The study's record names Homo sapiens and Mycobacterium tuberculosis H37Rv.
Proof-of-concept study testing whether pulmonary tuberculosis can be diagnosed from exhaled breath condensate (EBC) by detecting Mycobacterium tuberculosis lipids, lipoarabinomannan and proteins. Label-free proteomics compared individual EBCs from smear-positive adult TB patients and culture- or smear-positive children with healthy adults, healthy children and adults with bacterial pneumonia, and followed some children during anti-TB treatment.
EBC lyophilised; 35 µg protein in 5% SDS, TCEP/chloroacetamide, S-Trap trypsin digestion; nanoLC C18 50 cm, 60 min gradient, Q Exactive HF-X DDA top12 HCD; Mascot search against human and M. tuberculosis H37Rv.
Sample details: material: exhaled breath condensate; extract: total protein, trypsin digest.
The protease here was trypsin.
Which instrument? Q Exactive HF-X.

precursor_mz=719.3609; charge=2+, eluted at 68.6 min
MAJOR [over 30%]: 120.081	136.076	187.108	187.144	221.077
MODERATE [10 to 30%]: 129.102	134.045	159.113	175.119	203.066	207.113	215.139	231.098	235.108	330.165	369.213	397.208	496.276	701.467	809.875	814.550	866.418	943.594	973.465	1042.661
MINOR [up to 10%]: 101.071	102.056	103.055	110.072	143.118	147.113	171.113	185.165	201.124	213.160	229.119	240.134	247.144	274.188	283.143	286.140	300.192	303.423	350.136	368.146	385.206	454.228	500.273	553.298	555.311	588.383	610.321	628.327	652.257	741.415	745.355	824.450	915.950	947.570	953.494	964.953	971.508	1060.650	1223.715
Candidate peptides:
1) SVLGDVGITEVFSD 0.99
Elemental formula: C63H100N14O24
Calculated mass: 1436.7035 Da
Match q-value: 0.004
Protein: Alpha-1-antiproteinase (SERPINA1, P34955)
Residues: 323-336
Observed mass: 1436.707 Da
Specificity: one end was not made by the enzyme
Residues whose order the peaks leave open: S1-V2, G4-G7, T9-E10
Identified fragments: 120.08 (imm(F)), 221.08 (y2), 187.11 (b2), 159.11 (a2), 330.17 (TEV internal), 134.05 (y1), 203.07 (y2-18), 368.15 (y3), 610.32 (b7-18), 286.14 (LGD internal), 741.42 (b8), 953.49 (b10-18), 350.14 (y3-18), 454.23 (b5-18), 628.33 (b7), 102.06 (imm(E)), 300.19 (b3), 553.30 (b6-18), 824.45 (b9-18), 385.21 (VLGD internal), 971.51 (b10)